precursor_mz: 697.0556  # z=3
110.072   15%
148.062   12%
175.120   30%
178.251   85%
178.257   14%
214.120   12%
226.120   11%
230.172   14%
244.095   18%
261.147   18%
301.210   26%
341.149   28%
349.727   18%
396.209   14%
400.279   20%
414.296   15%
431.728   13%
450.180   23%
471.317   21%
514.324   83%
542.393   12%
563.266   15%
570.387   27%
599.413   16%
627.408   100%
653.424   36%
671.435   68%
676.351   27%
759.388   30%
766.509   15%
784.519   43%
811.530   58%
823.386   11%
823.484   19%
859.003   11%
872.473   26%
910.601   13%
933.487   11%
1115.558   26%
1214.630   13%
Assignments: y1 175.120 | y3 450.180 | y4 563.266 | y5 676.351 | y6 823.386 | b1 301.210 | b2 400.279 | b3 514.324 | b4 627.408 | b6 811.530 | b7 910.601 | y6-CH4SO 759.388 | y7-CH4SO 872.473 | y9-CH4SO 1115.558 | y10-CH4SO 1214.630 | a4 599.413 | tag ion 230.172
Candidate sequences: {"(+229.16)-AVNIALVNELM(+15.99)LLC(+57.02)DR": 0.99}
Chemical formula: C87[13C]4H158N23[15N]O27S2
Calculated monoisotopic mass: 2088.1274 Da
Matched intensity: 50%
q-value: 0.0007
From protein: Nucleotide sugar dehydrogenase (Dhaf_4504, B8FWK7)
Residues: 238-253
Organism: Desulfitobacterium hafniense
Neutral mass: 2088.145 Da

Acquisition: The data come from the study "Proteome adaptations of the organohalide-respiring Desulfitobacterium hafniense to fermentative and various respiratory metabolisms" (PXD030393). The biological source of the sample is Desulfitobacterium hafniense DCB-2. Sample conditions: strain: DCB-2; material: cells; extract: OFF-Gel peptide fraction; fraction: 02. Enzyme used for proteolysis: trypsin. Fragment spectra were generated by HCD and measured on Orbitrap Fusion Lumos.